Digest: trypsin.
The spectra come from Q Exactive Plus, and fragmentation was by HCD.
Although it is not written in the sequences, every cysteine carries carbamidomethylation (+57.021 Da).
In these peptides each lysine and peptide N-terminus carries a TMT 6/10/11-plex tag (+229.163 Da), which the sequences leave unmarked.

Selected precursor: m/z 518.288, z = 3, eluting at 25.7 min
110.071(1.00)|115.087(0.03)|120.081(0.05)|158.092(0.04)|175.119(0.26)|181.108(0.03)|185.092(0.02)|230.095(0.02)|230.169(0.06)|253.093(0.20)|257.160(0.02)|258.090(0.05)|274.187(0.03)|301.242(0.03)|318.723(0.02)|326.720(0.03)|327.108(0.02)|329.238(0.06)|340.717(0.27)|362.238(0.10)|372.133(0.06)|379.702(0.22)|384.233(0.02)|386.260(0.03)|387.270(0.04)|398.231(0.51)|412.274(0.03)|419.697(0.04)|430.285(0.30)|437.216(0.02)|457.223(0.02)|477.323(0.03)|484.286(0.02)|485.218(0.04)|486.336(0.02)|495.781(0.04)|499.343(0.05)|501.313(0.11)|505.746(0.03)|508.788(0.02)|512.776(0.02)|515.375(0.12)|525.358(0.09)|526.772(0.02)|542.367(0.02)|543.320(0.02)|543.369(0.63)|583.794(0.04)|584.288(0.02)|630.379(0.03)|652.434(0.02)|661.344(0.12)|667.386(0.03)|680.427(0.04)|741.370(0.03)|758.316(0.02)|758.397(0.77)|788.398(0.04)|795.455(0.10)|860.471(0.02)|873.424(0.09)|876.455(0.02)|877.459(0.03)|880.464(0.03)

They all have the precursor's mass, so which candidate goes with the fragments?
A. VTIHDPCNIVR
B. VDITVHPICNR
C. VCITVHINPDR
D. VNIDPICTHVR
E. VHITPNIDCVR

A, namely VTIHDPCNIVR. b and y ions with a match: 19 for A, 2 for B, 2 for C, 3 for D and 7 for E.

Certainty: 99%
Annotated peaks:
110.071  imm H
758.397  y6
543.369  b3
398.231  b5²⁺
430.285  b2
340.717  b4²⁺
175.119  y1
379.702  y6²⁺
253.093  int HD
661.344  y5
515.375  a3
501.313  y4
795.455  b5
873.424  y7
525.358  b3-H2O
329.238  b1
230.169  tag ion
372.133  int PCN
258.090  int PC
485.218  int PCNI
387.270  y3
680.427  b4
158.092  y1-NH3
583.794  b8²⁺
505.746  y8²⁺
274.187  y2
301.242  a1
741.370  y6-NH3
412.274  b2-H2O
652.434  a4
526.772  b7²⁺
584.288  int PCNIV
230.095  int PC-CO
257.160  y2-NH3
437.216  y7²⁺
484.286  y4-NH3